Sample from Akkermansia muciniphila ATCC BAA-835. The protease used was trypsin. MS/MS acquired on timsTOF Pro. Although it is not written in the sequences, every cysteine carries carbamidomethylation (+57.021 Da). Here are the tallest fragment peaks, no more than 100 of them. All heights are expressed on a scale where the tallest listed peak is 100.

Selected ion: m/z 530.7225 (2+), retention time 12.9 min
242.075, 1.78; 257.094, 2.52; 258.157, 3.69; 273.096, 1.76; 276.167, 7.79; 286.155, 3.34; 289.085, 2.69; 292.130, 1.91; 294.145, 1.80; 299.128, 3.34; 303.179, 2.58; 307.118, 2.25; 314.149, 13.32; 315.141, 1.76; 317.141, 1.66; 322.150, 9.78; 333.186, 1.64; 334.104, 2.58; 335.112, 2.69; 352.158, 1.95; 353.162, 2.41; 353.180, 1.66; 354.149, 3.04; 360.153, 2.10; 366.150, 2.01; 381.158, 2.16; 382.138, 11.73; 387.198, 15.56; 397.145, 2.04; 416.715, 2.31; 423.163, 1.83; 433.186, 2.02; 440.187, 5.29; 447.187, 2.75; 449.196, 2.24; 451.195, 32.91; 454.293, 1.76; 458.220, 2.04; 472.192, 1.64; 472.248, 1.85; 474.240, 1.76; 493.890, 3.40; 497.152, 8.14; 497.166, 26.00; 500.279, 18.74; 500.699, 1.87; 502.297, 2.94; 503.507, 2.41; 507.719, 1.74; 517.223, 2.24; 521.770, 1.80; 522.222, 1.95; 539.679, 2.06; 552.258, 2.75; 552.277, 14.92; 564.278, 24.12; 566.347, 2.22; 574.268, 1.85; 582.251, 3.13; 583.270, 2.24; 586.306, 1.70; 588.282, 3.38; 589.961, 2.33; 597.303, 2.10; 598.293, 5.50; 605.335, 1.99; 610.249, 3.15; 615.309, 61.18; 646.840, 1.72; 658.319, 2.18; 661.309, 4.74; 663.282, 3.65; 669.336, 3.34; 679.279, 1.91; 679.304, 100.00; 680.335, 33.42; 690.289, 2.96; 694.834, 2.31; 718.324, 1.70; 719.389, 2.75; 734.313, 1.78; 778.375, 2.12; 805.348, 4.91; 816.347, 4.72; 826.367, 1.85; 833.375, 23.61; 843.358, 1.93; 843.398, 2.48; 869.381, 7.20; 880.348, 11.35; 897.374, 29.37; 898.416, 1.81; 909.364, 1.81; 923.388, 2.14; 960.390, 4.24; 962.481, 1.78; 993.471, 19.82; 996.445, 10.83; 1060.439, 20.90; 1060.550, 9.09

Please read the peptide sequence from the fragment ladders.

The precursor's neutral mass is 1059.430 Da, given m/z 530.7225 and charge 2+.

y series, read from the C-terminus, beginning at water plus a proton (19.018):
y2 322.150: +303.132 = a gap that may be M(+15.99) + R (this step gives no order)
y3 451.195: +129.045 = E
y4 564.278: +113.083 = L/I
y5 679.304: +115.026 = D
y 897.374: +218.070 = a gap that may be A + M(+15.99), or M + S (this step gives no order)
From the last y ion to the whole peptide (MH+): 163.06 = Y

Start at 1.007 (a proton) and follow the b series from the N-terminus:
b 382.138: +381.131 = an unassigned stretch
b 497.166: +115.028 = D
b 610.249: +113.083 = L/I
Last b ion to whole peptide (MH+, less water): 432.18 = an unassigned stretch

So far the sequence reads Y{218.070}DLE{303.132}, with masses in place of the unread parts. L = Leu or Ile.

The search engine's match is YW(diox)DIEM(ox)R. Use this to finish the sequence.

218.070 = W(diox) (calculated 218.069)
303.132 = M(ox)R (calculated 303.137)
Total: 1059.433 Da calculated, 1059.430 Da from the precursor.

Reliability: 0.90
What each peak is: y2-CH4SO (258.16) | y2 (322.15) | b2 (382.14) | y3-CH4SO (387.20) | y3-H2O (433.19) | y6-H2O++ (440.19) | int W(diox)DI (447.19) | y3 (451.20) | b3 (497.17) | y4-CH4SO (500.28) | y4 (564.28) | a4 (582.25) | b4 (610.25) | y5-CH4SO (615.31) | y5 (679.30) | y6-CH4SO (833.38) | y6-NH3 (880.35) | y6 (897.37) | precursor (1060.44)